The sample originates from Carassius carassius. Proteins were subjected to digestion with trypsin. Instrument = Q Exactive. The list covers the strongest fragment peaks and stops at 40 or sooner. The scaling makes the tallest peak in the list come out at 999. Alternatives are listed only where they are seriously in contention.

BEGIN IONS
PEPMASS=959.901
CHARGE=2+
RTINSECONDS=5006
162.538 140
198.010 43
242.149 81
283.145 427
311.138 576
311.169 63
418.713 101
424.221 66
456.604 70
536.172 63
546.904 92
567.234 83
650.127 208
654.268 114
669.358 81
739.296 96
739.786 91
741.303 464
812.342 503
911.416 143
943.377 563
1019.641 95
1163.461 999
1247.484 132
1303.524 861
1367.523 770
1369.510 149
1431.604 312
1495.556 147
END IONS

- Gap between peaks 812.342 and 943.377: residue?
  Measured gap 131.035 versus residue mass 131.040: a match to methionine (M).

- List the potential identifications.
  #1 YFIQGM[Oxidation]GYMASSC[Carbamidomethyl]MTR: very strong, 99%

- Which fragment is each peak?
  1163.461 y10, 1303.524 y12-CH4SO, 1367.523 y12, 311.138 b2, 943.377 y8, 812.342 y7, 741.303 y6, 283.145 a2, 1495.556 y13, 654.268 y5, 739.296 y13-H2O^2, 739.786 y13-NH3^2, 567.234 y4, 242.149 internal IQ, 424.221 b3

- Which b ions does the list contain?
  b2 and b3.

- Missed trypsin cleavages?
  There are none.

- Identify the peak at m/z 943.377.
  m/z 943.377: y8, the last 8 residues (MASSCMTR), charge 1+.